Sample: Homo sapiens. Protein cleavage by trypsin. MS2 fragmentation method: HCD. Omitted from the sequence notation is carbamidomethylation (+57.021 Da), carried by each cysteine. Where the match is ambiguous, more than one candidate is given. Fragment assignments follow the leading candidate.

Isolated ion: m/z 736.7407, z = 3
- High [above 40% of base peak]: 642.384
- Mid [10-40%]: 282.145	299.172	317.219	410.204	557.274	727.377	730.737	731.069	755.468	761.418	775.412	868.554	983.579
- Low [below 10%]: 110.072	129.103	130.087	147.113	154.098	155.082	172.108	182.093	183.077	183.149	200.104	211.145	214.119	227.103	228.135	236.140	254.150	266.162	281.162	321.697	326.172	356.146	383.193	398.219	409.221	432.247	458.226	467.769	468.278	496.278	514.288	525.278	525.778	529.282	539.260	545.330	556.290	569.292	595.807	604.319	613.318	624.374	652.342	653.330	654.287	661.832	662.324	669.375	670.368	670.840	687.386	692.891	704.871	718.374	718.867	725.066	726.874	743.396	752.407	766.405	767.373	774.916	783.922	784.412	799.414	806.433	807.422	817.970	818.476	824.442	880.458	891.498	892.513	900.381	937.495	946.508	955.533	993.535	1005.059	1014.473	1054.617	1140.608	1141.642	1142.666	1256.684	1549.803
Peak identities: [(110.072, "Imm-H"), (129.103, "y1-H2O"), (130.087, "y1-NH3"), (147.113, "y1"), (172.108, "a2"), (182.093, "b2-H2O"), (183.077, "b2-NH3"), (183.149, "int. LP-CO"), (200.104, "b2"), (211.145, "int. LP"), (228.135, "int. VQ"), (266.162, "int. HK"), (281.162, "b3-H2O"), (282.145, "b3-NH3"), (299.172, "b3"), (317.219, "y3"), (321.697, "y6^2+"), (326.172, "int. PLD"), (383.193, "int. PLDG"), (398.219, "int. FIH"), (409.221, "b4-H2O"), (410.204, "b4-NH3"), (432.247, "y4"), (467.769, "b8-H2O^2+"), (496.278, "int. PLDGL"), (525.278, "b9-H2O^2+"), (525.778, "b9-NH3^2+"), (545.330, "y5"), (556.290, "b5-H2O"), (557.274, "b5-NH3"), (569.292, "b10-NH3^2+"), (604.319, "b11-H2O^2+"), (613.318, "b11^2+"), (624.374, "y6-H2O"), (642.384, "y6"), (661.832, "b12-H2O^2+"), (662.324, "b12-NH3^2+"), (669.375, "b6-H2O"), (670.840, "b12^2+"), (687.386, "b6"), (692.891, "y13^2+"), (718.374, "b13-H2O^2+"), (718.867, "b13-NH3^2+"), (727.377, "b13^2+"), (730.737, "prec-H2O^3+"), (731.069, "prec-NH3^3+"), (752.407, "y14-H2O^2+"), (755.468, "y7"), (761.418, "y14^2+"), (774.916, "b14-H2O^2+"), (775.412, "b14-NH3^2+"), (783.922, "b14^2+"), (806.433, "b7-H2O"), (807.422, "b7-NH3"), (817.970, "y15^2+"), (818.476, "y15^2+ isotope"), (824.442, "b7"), (868.554, "y8"), (891.498, "y16^2+"), (937.495, "b17-H2O^2+"), (946.508, "b17^2+"), (955.533, "y17^2+"), (983.579, "y9"), (1005.059, "y18^2+"), (1054.617, "y10"), (1141.642, "y11"), (1256.684, "y12"), (1549.803, "b14-NH3")]
Ranking:
1. QAVQFIHKDSADLLPLDGLK	99%
Chemical formula: C100H162N26O30 | Theoretical neutral mass: 2207.1950 Da | Precursor mass error: +2.4 ppm | Backbone bonds with an ion: 17 of 19 | Source protein: Nuclear receptor-interacting protein 3 (NRIP3, Q9NQ35) | Position in protein: 31-50 | Species: Homo sapiens | Neutral mass: 2207.200 Da